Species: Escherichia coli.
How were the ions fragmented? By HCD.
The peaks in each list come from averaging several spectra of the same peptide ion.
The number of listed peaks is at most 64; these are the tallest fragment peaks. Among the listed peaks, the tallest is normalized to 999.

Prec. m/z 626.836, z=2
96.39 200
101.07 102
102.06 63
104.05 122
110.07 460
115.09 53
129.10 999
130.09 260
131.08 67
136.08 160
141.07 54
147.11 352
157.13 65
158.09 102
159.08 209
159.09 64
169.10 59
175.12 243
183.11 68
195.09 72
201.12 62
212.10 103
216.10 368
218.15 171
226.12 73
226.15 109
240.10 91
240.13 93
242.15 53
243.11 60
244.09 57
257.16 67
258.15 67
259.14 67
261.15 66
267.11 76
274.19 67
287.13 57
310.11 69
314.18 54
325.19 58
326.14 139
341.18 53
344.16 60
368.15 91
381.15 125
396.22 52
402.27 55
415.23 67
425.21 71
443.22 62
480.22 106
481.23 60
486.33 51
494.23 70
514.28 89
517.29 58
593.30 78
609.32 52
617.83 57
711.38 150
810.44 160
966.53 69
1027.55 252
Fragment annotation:
  147.11 y1 +K
  218.15 y2 +A
  402.27 y4 +AI
  711.38 y7 +GHD
  810.44 y8 +V
  966.53 y10 +GV
  159.08 b2 +TG
  216.10 b3 +G
  287.13 b4 +A
  344.16 b5 +G
  443.22 b6 +V
  129.10 y1-H2O
  130.09 y1-NH3
  201.12 y2-NH3
  141.07 b2-H2O
  326.14 b5-H2O
  425.21 b6-H2O
  131.08 a2
  259.14 a4
  415.23 a6
  617.83 parent-H2O²⁺
  243.11 internal GGAG
  310.11 internal GHD
  381.15 internal GHDA
  110.07 H immonium
Best match: TGGAGVVGHDAIAK
Confidence: 99%
Mods: none | Molecular formula: C53H89N17O18 | Share of listed intensity explained: 56% | Order taken from the database: T1-G2, G8-D10, A11-I12